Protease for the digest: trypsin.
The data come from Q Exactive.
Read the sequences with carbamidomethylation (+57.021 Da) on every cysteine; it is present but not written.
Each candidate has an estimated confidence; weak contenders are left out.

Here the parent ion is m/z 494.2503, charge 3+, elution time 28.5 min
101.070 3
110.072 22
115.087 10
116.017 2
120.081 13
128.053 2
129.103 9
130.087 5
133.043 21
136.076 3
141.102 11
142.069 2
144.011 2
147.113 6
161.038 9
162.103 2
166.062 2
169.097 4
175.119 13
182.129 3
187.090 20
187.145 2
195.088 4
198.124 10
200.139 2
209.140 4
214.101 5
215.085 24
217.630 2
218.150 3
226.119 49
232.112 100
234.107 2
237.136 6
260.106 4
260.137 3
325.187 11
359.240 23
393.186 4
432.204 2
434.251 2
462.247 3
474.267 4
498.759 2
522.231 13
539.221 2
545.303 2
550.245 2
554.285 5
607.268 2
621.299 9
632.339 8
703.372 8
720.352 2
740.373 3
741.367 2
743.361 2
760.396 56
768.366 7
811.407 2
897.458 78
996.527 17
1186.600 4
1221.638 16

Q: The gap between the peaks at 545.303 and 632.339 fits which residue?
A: The spacing of 87.036 matches serine (S), whose residue mass is 87.032.

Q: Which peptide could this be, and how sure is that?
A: CVPQVHGASADAIR
Confidence: confident
Competing matches: none

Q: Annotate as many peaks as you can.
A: 101.070 Q immonium | 110.072 H immonium | 133.043 a1 | 175.119 y1 | 195.088 internal HG | 198.124 internal PQ-CO | 209.140 internal VH-CO | 226.119 internal PQ | 232.112 a2 | 237.136 internal VH | 260.106 b2 | 325.187 internal VPQ | 359.240 y3 | 462.247 internal PQVH | 474.267 y4 | 498.759 y10²⁺ | 545.303 y5 | 554.285 y11-NH3²⁺ | 632.339 y6 | 703.372 y7 | 743.361 y8-NH3 | 760.396 y8 | 897.458 y9 | 996.527 y10 | 1221.638 y12

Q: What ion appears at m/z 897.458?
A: The signal at m/z 897.458 corresponds to y9, namely the last 9 residues (HGASADAIR), charge 1+.